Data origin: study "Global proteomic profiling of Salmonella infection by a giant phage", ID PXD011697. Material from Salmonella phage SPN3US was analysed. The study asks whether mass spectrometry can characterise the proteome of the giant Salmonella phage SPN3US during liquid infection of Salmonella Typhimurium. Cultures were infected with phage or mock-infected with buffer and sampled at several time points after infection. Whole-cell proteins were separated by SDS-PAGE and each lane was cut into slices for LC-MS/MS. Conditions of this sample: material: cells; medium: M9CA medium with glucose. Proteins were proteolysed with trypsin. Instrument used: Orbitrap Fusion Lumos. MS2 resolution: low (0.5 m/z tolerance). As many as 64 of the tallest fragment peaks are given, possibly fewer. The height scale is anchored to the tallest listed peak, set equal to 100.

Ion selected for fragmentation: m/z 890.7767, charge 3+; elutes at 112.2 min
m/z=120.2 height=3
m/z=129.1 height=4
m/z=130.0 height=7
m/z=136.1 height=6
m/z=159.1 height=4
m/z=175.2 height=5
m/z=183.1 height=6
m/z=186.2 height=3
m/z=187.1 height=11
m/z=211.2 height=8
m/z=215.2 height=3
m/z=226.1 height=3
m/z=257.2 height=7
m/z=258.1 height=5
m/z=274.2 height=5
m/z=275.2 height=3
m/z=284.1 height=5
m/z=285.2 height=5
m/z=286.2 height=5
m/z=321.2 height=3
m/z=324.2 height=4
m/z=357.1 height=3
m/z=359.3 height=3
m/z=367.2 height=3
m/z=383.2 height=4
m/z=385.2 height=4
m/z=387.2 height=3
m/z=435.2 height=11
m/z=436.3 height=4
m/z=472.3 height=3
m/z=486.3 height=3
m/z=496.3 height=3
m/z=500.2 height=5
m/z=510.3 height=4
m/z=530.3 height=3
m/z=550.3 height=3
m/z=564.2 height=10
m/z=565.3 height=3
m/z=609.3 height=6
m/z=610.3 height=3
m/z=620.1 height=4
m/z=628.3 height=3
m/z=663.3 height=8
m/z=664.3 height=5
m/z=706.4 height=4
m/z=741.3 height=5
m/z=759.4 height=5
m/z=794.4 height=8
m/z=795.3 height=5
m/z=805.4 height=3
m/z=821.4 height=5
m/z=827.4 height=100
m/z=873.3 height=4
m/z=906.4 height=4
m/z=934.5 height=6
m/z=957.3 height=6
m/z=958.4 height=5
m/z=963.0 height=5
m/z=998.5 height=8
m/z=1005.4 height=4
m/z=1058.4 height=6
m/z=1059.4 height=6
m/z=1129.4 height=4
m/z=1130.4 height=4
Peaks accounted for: 120.2 -> Imm-F, 129.1 -> y1-H2O, 136.1 -> Imm-Y, 187.1 -> b2, 286.2 -> b3, 321.2 -> y3, 383.2 -> b4, 435.2 -> y5, 436.3 -> y5 isotope, 496.3 -> b5, 564.2 -> y6, 609.3 -> b6, 663.3 -> y7, 794.4 -> y8, 1058.4 -> y10, 1129.4 -> y11
Suggested sequence: GEVPLIGFSGSPWTLATYMVEGGSSK
Certainty: 99%
Not ruled out: none
Chemical formula: C121H184N28O38S; Theoretical neutral mass: 2669.3047 Da; Mass error: +1.3 ppm; Bonds covered: 12 of 25; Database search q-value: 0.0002; Stretches of unproven order: G1-E2, G7-L15, T17-Y18, S24-K26